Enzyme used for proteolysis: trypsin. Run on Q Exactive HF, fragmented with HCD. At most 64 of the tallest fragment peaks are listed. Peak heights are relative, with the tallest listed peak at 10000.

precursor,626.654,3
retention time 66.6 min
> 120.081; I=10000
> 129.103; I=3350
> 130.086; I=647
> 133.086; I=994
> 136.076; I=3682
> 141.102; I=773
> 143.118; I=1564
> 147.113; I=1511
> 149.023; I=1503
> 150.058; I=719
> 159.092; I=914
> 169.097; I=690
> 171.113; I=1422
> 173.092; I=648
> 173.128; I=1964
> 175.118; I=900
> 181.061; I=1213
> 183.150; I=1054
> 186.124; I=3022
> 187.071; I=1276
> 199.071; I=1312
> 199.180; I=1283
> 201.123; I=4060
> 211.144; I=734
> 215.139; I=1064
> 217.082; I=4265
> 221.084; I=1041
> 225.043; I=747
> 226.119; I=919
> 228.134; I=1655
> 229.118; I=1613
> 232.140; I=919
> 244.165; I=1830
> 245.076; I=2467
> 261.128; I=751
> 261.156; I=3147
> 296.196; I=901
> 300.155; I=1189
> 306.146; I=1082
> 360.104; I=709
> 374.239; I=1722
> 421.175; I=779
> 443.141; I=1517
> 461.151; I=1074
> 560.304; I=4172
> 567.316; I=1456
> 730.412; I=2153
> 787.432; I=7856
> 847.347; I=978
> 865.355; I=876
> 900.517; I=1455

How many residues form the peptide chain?
18 residues.

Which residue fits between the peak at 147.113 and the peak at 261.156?
Taking the difference yields 114.043, in agreement with asparagine (N), residue mass 114.043.

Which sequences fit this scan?
DEDTVTGFLLGGIGELNK
ID confidence: 99%

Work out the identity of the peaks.
  147.113 y1
  261.156 y2
  374.239 y3
  560.304 y5
  730.412 y7
  787.432 y8
  900.517 y9
  245.076 b2
  360.104 b3
  461.151 b4
  865.355 b8
  129.103 y1-H2O
  130.086 y1-NH3
  443.141 b4-H2O
  847.347 b8-H2O
  217.082 a2
  143.118 LG-CO internal
  171.113 LG internal
  173.128 TV-CO internal
  187.071 GE internal
  201.123 TV internal
  228.134 LN internal
  300.155 IGE internal
  306.146 TGF internal
  120.081 Imm-F

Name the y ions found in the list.
y1, y2, y3, y5, y7, y8 and y9.

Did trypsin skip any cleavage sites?
No missed cleavages.